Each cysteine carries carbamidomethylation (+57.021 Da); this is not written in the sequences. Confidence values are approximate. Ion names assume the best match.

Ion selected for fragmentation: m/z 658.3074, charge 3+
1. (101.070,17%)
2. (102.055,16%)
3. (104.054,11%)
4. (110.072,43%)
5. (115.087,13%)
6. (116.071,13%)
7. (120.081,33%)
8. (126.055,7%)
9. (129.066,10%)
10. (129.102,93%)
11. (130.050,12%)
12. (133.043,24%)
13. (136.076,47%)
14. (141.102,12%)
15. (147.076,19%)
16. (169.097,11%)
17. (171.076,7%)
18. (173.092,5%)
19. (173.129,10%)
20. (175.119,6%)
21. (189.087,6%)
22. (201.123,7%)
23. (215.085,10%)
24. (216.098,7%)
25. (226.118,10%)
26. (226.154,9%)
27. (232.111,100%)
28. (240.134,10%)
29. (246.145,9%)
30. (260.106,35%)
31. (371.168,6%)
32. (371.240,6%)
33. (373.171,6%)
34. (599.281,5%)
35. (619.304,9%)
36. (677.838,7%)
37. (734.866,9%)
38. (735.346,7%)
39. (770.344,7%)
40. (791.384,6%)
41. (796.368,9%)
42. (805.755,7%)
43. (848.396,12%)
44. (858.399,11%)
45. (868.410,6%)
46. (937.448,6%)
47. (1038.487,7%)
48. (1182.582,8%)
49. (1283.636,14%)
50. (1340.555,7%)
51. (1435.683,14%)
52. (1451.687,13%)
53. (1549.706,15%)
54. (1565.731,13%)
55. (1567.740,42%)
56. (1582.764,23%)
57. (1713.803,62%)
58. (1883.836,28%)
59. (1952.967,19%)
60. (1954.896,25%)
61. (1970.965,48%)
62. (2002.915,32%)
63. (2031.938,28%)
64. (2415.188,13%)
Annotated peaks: 147.08: y1 | 246.15: y2 | 1182.58: y9 | 1283.64: y10 | 677.84: y11^2 | 734.87: y12^2 | 1582.76: y13 | 1713.80: y14 | 260.11: b2 | 129.07: y1-18 | 130.05: y1-17 | 1451.69: y12-17 | 1565.73: y13-17 | 848.40: y14-18^2 | 133.04: a1 | 232.11: a2 | 101.07: Q immonium | 102.06: E immonium | 104.05: M immonium | 136.08: Y immonium
Peptide: CVMNNATCTRVYEKVQ
Conf.: 0.99
Elemental formula: C80H133N25O27S3; Explained intensity: 40%; Bonds covered: 8 of 15; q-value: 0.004; Protein's organism: Mus musculus; Stretches of unproven order: C1-V2, C8-K14

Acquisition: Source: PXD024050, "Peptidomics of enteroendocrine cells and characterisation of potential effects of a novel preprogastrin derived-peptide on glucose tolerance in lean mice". Taxonomy: Mus musculus. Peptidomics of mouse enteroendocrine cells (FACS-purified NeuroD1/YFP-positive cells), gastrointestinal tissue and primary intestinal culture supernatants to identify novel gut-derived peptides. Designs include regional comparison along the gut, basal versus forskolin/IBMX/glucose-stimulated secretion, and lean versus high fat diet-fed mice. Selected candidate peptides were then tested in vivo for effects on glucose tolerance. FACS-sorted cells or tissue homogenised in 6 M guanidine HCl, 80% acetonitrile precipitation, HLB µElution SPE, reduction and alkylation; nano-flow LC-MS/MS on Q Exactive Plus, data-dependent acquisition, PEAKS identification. Was there a digestion step? No, the peptides were measured without protease treatment.